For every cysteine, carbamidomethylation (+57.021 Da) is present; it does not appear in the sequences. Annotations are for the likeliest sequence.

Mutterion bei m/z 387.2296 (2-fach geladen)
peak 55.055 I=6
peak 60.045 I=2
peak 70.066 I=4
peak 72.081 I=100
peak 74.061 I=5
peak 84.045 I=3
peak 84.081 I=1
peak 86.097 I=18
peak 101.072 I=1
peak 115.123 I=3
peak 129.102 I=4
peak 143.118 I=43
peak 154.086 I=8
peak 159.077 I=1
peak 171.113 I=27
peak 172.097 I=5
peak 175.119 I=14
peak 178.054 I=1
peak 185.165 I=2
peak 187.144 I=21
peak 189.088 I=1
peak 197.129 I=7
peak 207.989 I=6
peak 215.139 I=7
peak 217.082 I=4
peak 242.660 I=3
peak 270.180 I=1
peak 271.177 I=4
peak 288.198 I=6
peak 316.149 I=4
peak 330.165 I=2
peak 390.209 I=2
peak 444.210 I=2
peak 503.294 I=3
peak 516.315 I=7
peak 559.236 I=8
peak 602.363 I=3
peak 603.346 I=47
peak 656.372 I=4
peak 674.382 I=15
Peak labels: 175.119 [y1 +R], 516.315 [y4 +EVI], 603.346 [y5 +S], 674.382 [y6 +A], 171.113 [b2 +VA], 271.177 [y2-NH3], 656.372 [y6-H2O], 143.118 [a2], 159.077 [internal-AS], 189.088 [internal-SE-CO], 217.082 [internal-SE], 316.149 [internal-SEV], 60.045 [Imm-S], 72.081 [Imm-V], 84.045 [Imm-E-H2O], 86.097 [Imm-L/I]
Proposed sequence: VASEVIR (firm)
Modified residues: none | Monoisotopic mass: 772.4443 Da | Precursor error: +0.4 ppm | Matched intensity: 73% | Backbone bonds with an ion: 4 of 6 | Measured neutral mass: 772.445 Da

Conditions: The sample was sourced from Amycolatopsis mediterranei S699. Recorded for this sample: material: cells. Proteolysis was carried out with trypsin. Run on Q Exactive.